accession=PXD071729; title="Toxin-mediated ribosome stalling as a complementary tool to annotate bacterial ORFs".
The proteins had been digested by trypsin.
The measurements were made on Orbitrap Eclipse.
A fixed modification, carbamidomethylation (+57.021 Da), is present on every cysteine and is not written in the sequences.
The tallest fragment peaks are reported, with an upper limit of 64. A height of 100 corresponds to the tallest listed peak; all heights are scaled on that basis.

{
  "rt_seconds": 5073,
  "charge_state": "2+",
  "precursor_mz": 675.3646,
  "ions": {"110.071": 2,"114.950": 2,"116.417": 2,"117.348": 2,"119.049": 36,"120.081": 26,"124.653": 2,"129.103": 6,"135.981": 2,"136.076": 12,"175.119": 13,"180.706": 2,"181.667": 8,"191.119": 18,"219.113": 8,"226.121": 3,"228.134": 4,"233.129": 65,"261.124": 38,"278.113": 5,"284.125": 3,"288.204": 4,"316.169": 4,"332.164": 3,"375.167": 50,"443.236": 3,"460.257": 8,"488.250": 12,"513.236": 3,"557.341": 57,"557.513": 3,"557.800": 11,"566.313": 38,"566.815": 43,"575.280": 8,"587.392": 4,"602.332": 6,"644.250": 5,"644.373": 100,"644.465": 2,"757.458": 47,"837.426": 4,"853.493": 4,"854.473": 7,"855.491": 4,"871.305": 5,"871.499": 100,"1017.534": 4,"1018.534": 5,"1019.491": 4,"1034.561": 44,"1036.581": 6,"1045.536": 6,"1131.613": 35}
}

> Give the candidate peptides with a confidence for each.
1. FAPYNLSPTAIR (almost certain)

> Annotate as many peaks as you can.
120.081 [Imm-F] | 136.076 [Imm-Y] | 175.119 [y1] | 191.119 [a2] | 219.113 [b2] | 228.134 [int. NL] | 233.129 [int. PY-CO] | 261.124 [int. PY] | 278.113 [int. YN] | 288.204 [y2] | 316.169 [b3] | 332.164 [int. APY] | 375.167 [int. PYN] | 488.250 [int. PYNL] | 557.341 [y5] | 557.800 [y10-NH3^2+] | 566.313 [y10^2+] | 566.815 [y10^2+ isotope] | 575.280 [int. PYNLS] | 644.373 [y6] | 757.458 [y7] | 853.493 [y8-H2O] | 854.473 [y8-NH3] | 871.499 [y8] | 1017.534 [y9-NH3] | 1018.534 [y9-NH3 isotope] | 1034.561 [y9] | 1131.613 [y10]

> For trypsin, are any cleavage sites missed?
No.